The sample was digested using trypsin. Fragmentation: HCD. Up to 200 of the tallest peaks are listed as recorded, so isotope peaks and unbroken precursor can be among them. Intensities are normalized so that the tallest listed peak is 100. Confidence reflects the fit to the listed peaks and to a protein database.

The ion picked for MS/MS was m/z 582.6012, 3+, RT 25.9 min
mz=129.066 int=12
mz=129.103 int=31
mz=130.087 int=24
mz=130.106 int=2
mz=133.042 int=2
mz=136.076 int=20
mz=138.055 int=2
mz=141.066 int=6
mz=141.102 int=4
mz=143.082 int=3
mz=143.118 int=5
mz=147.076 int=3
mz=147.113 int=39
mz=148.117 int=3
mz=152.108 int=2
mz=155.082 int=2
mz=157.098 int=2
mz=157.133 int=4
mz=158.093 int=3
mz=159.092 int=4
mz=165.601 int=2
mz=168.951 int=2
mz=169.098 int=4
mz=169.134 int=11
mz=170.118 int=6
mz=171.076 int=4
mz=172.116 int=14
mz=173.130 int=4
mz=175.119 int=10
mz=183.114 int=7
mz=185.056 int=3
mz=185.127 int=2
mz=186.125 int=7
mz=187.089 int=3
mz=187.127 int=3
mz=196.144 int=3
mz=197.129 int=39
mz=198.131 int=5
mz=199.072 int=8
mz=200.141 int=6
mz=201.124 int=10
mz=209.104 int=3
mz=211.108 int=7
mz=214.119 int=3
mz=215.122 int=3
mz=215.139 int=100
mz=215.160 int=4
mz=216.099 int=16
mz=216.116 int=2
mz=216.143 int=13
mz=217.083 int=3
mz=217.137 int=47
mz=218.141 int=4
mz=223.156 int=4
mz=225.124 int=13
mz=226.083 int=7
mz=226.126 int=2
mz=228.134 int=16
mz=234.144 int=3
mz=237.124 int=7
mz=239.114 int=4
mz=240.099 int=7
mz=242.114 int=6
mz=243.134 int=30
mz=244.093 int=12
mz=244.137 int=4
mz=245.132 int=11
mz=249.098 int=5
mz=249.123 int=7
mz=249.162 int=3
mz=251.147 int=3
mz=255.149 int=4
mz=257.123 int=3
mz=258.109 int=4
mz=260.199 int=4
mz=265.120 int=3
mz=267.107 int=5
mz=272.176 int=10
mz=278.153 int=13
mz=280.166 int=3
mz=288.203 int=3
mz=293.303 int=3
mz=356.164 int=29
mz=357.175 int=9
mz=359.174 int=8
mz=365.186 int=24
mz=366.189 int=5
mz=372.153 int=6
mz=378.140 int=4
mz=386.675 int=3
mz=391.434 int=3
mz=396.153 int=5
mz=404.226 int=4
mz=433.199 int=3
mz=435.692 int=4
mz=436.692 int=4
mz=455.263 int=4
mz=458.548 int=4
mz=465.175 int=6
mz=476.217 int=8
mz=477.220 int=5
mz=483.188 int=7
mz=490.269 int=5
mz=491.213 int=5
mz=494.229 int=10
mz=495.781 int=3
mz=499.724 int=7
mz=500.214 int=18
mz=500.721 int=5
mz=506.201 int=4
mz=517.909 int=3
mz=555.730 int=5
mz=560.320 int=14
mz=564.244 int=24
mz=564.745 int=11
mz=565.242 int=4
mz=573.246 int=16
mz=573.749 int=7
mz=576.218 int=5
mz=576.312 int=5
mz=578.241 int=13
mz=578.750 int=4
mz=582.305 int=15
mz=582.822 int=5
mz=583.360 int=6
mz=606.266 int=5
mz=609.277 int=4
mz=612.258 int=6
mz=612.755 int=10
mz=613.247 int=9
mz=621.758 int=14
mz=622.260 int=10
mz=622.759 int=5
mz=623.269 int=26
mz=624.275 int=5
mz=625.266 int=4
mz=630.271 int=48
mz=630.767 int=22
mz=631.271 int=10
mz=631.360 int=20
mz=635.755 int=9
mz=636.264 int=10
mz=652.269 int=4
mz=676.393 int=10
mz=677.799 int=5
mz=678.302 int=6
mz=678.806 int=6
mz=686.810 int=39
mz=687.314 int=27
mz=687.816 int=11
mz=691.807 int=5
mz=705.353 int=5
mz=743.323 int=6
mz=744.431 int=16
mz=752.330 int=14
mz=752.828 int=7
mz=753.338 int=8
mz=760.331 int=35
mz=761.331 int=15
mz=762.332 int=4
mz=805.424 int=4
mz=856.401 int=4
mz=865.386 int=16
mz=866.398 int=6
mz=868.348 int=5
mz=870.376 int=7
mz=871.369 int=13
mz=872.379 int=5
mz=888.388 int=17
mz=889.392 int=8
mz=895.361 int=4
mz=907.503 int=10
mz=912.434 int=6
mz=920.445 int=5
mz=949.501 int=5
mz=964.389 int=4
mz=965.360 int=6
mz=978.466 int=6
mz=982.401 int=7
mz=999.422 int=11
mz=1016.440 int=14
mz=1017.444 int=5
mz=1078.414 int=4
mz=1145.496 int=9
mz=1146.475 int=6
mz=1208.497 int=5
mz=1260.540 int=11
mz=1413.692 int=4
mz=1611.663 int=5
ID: ELMLNEQQHEESMK (prob. 99%)
PTMs: none
Neutral mass: 1744.782 Da
Fragment assignments:
- a2+, 215.139
- y10++, 630.271
- internal LM-CO, 217.137
- y11++, 686.810
- y1+, 147.113
- y6+, 760.331
- y1-H2O+, 129.103
- b2+, 243.134
- b3-H2O+, 356.164
- y11++ iso1, 687.314
- y5+, 623.269
- y9-H2O++, 564.244
- y3+, 365.186
- y1-NH3+, 130.087
- y10++ iso1, 630.767
- y8-NH3++, 500.214
- y7+, 888.388
- internal LN, 228.134
- internal NE-CO, 216.099
- y9++, 573.246
- y6+ iso1, 761.331
- y8+, 1016.440
- y12++, 752.330
- y10-NH3++, 621.758
- y2+, 278.153
- b2-H2O+, 225.124
- y7-NH3+, 871.369
- internal NE, 244.093
- y9-H2O++ iso1, 564.745
- y8-NH3+, 999.422
- y11++ iso2, 687.816
- internal LM, 245.132
- y4+, 494.229
- y10-NH3++ iso1, 622.260
- y10++ iso2, 631.271
- y9+, 1145.496
- internal LNE, 357.175
- internal MLN, 359.174
- internal ES-H2O, 199.072
- y7+ iso1, 889.392
- y4-H2O+, 476.217
- internal EQ-H2O, 240.099
- y8-H2O++, 499.724
- y12++ iso1, 752.828
- y9++ iso1, 573.749
- internal HEES, 483.188
- internal NE-H2O, 226.083
- y7-H2O+, 870.376
- y12-H2O++, 743.323
- y11-NH3++ iso1, 678.806
- y11-NH3++, 678.302
- internal LN-CO, 200.141
- y6-NH3++, 372.153
- internal HEE, 396.153
- internal HE, 267.107
- y10-NH3++ iso2, 622.759
- y8+ iso1, 1017.444
- y7-NH3+ iso1, 872.379
- y4-H2O+ iso1, 477.220
- y3+ iso1, 366.189
- y5+ iso1, 624.275
- internal HE-H2O, 249.098
- internal LM-CO iso1, 218.141
- internal HE-CO, 239.114
- y7-H2O++, 435.692
- y6+ iso2, 762.332
- internal EQ, 258.109
- internal HEE-H2O, 378.140
- y9-H2O++ iso2, 565.242
- b2+ iso1, 244.137
- internal QQ, 257.123
- internal ES, 217.083
- y1+ iso1, 148.117
- y1-H2O+ iso1, 130.106
- b2-H2O+ iso1, 226.126